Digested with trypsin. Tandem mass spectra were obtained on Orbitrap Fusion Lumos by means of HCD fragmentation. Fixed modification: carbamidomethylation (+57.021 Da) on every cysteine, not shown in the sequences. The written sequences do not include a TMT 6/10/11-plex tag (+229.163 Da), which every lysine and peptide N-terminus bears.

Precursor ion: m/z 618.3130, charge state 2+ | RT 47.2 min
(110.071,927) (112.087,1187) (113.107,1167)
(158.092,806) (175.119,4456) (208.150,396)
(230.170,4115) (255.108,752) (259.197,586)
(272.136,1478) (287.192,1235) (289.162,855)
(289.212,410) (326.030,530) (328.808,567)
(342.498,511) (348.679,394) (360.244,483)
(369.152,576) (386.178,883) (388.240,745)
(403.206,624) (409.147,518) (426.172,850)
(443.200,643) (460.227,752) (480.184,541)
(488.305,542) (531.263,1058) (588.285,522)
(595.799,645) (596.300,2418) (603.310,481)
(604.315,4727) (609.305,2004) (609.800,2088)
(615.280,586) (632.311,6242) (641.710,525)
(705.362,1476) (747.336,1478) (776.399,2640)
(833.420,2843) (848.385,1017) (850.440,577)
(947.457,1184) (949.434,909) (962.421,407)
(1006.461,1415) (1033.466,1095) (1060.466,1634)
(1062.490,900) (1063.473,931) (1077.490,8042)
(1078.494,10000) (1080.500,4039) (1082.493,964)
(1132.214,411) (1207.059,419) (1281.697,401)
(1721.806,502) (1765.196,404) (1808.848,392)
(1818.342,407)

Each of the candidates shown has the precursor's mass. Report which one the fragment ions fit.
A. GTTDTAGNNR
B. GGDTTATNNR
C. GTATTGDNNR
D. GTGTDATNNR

Answer: A

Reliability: confident, 99%
Explained peaks: y1 at 175.119; y2 at 289.162; y3 at 403.206; y4 at 460.227; y5 at 531.263; y6 at 632.311; y7 at 747.336; y8 at 848.385; y9 at 949.434; b1 at 287.192; b2 at 388.240; b4 at 604.315; b5 at 705.362; b6 at 776.399; b7 at 833.420; b8 at 947.457; y1-17 at 158.092; y2-17 at 272.136; y3-17 at 386.178; y4-17 at 443.200; y6-17 at 615.280; a1 at 259.197; a2 at 360.244; p-18^2 at 609.305; p-17^2 at 609.800; imm R-17 at 112.087; intact tag at 230.170